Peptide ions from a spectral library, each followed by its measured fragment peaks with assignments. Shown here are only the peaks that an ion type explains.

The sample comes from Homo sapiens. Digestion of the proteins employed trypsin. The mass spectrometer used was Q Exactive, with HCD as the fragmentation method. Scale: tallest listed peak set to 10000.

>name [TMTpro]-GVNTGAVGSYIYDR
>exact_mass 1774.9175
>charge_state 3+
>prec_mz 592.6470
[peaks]
m=136.076;h=7637 imm Y
m=158.092;h=1158 y1-NH3
m=175.119;h=8398 y1
m=223.108;h=1038 int SY-CO
m=251.103;h=1133 int SY
m=273.119;h=1566 y2-NH3
m=290.113;h=2695 int GSY-H2O
m=308.124;h=1750 int GSY
m=362.236;h=5400 b1
m=433.309;h=2013 a2
m=436.183;h=2039 y3-NH3
m=453.209;h=2769 y3
m=461.304;h=10000 b2
m=566.294;h=2362 y4
m=575.347;h=6592 b3
m=729.357;h=1644 y5
m=733.416;h=5571 b5
m=776.458;h=2167 a6
m=804.453;h=5576 b6
m=816.388;h=2339 y6
m=873.410;h=9819 y7
m=972.478;h=1934 y8
Est. probability: 99%

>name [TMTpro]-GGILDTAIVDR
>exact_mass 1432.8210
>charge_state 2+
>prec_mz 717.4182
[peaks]
m=112.087;h=668 imm R-NH3
m=158.092;h=900 y1-NH3
m=175.119;h=10000 y1
m=273.119;h=1128 y2-NH3
m=286.176;h=654 int TAI
m=290.146;h=572 y2
m=305.214;h=685 intact tag
m=362.236;h=1050 b1
m=372.187;h=743 y3-NH3
m=389.214;h=621 y3
m=419.257;h=996 b2
m=502.299;h=580 y4
m=504.346;h=618 a3
m=532.342;h=1989 b3
m=573.335;h=720 y5
m=645.425;h=1016 b4
m=674.383;h=8647 y6
m=760.453;h=2419 b5
m=789.410;h=735 y7
m=843.489;h=526 b6-H2O
m=861.499;h=801 b6
m=902.493;h=617 y8
m=932.537;h=1476 b7
Est. probability: 99%

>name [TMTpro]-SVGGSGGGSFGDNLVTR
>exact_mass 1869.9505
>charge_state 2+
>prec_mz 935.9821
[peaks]
m=120.081;h=724 imm F
m=158.092;h=496 y1-NH3
m=175.119;h=2483 y1
m=228.134;h=467 int NL
m=259.140;h=931 y2-NH3
m=276.167;h=651 y2
m=305.214;h=940 intact tag
m=364.251;h=663 a1
m=375.235;h=538 y3
m=392.246;h=3542 b1
m=463.320;h=729 a2
m=488.319;h=689 y4
m=491.314;h=1141 b2
m=548.337;h=545 b3
m=585.334;h=930 y5-NH3
m=602.362;h=10000 y5
m=605.357;h=600 b4
m=692.389;h=645 b5
m=774.411;h=428 y7
m=863.454;h=574 b8
m=921.481;h=429 y8
m=950.487;h=886 b9
m=1179.576;h=751 y12
m=1266.609;h=551 y13
m=1269.604;h=529 b12
m=1323.625;h=597 y14
m=1380.650;h=1812 y15
m=1479.719;h=743 y16
Est. probability: 99%

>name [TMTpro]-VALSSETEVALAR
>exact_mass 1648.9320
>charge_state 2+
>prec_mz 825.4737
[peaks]
m=158.092;h=1779 y1-NH3
m=175.119;h=9219 y1
m=185.128;h=1495 int AL
m=229.130;h=1526 y2-NH3
m=246.156;h=1533 y2
m=305.214;h=4890 intact tag
m=376.288;h=6104 a1
m=404.282;h=10000 b1
m=430.277;h=2021 y4
m=475.319;h=5590 b2
m=529.345;h=5649 y5
m=588.403;h=3020 b3
m=675.436;h=2113 b4
m=759.435;h=4113 y7
m=891.509;h=1537 b6
m=975.506;h=1510 y9
m=1062.542;h=3750 y10
m=1121.601;h=2180 b8
m=1175.623;h=2132 y11
m=1246.663;h=6163 y12
Est. probability: 99%